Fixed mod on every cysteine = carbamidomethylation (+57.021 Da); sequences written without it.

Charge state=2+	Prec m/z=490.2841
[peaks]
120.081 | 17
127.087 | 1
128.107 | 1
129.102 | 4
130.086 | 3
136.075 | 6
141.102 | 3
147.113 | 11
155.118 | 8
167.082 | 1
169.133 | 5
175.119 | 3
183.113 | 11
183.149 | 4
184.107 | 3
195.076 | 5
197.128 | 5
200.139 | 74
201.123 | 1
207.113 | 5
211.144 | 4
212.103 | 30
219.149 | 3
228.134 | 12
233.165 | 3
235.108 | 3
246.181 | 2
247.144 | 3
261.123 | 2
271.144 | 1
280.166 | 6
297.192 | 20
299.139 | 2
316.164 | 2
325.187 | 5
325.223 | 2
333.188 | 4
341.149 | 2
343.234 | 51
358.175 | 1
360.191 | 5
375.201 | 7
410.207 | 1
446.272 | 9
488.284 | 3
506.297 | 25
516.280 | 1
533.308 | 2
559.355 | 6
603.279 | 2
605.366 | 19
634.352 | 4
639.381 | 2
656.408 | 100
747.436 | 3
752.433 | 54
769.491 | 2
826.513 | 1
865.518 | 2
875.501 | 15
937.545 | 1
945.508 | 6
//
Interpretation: NLFVYPVK
Confidence in the match: 0.99
PTMs: none
Theoretical neutral mass: 978.5539 Da
Error: -0.2 ppm
Intensity explained: 53%
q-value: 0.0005
Measured neutral mass: 978.554 Da
Order taken from the database: none
Explained peaks:
- 200.139: a2
- 752.433: y6
- 343.234: y3
- 506.297: y4
- 605.366: y5
- 120.081: immonium F
- 228.134: b2
- 147.113: y1
- 375.201: b3
- 136.075: immonium Y
- 197.128: internal PV
- 169.133: internal PV-CO
- 360.191: internal VYP
- 129.102: y1-H2O
- 130.086: y1-NH3
- 247.144: internal FV
- 219.149: internal FV-CO
- 488.284: y4-H2O
- 246.181: y2
- 325.223: y3-H2O
- 261.123: internal YP
- 865.518: y7
- 410.207: internal FVY
- 358.175: b3-NH3

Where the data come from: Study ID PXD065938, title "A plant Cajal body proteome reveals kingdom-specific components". The specimen is from Nicotiana benthamiana. The sample: material: leaf nuclear fractions and isolated Cajal bodies; extract: fluorescence-activated sorted nuclei and particles, crosslink reversed; method: label-free, Orbitrap Exploris 480, top20 HCD; pooled peak list. The proteins were cleaved with trypsin. Fragments with a clear isotope pattern were recalculated as singly charged ions.